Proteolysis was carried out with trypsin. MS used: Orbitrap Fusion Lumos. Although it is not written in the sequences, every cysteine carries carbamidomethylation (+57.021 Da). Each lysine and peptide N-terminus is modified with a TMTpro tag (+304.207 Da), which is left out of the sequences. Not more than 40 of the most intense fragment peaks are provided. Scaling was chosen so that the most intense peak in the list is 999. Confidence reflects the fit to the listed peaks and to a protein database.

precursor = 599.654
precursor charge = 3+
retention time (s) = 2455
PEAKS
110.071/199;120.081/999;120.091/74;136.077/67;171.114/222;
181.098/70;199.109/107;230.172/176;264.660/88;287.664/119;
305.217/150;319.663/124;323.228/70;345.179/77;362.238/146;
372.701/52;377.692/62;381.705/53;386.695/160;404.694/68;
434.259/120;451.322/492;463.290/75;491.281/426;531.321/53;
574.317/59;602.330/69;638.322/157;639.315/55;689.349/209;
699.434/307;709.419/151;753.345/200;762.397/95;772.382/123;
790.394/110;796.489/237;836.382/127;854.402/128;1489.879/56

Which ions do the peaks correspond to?
m/z 120.081: imm. F
m/z 171.114: internal-PT-CO
m/z 181.098: internal-PT-H2O
m/z 199.109: internal-PT
m/z 305.217: cleaved tag
m/z 362.238: b1
m/z 451.322: y1
m/z 463.290: a2
m/z 491.281: b2
m/z 574.317: b3-CH4SO
m/z 638.322: b3
m/z 689.349: b4-CH4SO
m/z 699.434: y3
m/z 753.345: b4
m/z 790.394: b5-CH4SO
m/z 796.489: y4
m/z 836.382: b5-H2O
m/z 854.402: b5

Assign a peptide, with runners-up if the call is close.
GEM[Oxidation]DTFPTFK 99%

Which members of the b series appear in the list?
b1, b2, b3, b4 and b5.

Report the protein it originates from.
ATP synthase peripheral stalk subunit F6, mitochondrial (Atp5pf, P97450), residues 85 to 94.